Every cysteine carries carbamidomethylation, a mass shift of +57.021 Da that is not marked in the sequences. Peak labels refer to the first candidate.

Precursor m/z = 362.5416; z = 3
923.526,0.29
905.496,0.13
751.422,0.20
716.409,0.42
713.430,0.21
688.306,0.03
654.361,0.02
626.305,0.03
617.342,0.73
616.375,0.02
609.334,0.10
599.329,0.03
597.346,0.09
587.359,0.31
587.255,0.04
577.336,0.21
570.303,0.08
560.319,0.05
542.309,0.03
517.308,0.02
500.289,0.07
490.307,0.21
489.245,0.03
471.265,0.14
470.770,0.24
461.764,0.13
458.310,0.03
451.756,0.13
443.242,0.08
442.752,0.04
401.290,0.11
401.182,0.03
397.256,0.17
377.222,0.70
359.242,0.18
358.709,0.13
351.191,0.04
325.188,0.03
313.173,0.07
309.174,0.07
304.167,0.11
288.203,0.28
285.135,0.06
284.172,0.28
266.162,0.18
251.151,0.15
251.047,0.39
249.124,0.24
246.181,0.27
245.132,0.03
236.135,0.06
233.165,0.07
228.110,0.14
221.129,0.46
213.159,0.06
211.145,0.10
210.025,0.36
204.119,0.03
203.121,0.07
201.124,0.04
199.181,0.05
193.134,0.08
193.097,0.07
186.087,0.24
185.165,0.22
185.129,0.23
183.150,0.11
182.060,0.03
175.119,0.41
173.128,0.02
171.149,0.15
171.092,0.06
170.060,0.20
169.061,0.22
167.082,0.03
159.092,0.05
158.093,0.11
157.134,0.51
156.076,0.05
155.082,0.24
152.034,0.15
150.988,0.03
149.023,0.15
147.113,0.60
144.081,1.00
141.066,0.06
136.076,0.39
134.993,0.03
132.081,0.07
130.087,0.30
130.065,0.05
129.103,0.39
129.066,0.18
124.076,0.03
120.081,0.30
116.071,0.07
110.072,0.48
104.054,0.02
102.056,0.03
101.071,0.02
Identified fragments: 101.071 = imm. Q, 110.072 = imm. H, 129.103 = y1-H2O, 130.087 = y1-NH3, 136.076 = imm. Y, 147.113 = y1, 158.093 = a2, 169.061 = b2-NH3, 186.087 = b2, 266.162 = y2-H2O, 284.172 = y2, 309.174 = y5²⁺, 358.709 = y6²⁺, 397.256 = y3, 542.309 = y4-H2O, 560.319 = y4, 617.342 = y5, 716.409 = y6
ID: GQALVGYLHK
Certainty: 0.99
Modified residues: none
Theoretical neutral mass: 1084.6029 Da
Intensity explained: 29%
Bond coverage: 7 of 9
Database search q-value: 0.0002
Source protein: Coatomer subunit alpha (Tb04.5D20.570, Q57UT0)
Position in protein: 608-617
Species: Trypanosoma brucei
Neutral mass: 1084.603 Da
Residues the ladder does not order: G1-Q2, A3-L4

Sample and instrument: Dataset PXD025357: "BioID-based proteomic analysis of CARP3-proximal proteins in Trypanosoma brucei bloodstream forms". Sample organism: Trypanosoma brucei. The sample: material: cells; time: bloodstream form. Proteins were digested with trypsin. Instrument of acquisition: Q Exactive. Fragment peaks have been charge-reduced to 1+ wherever their charge could be determined.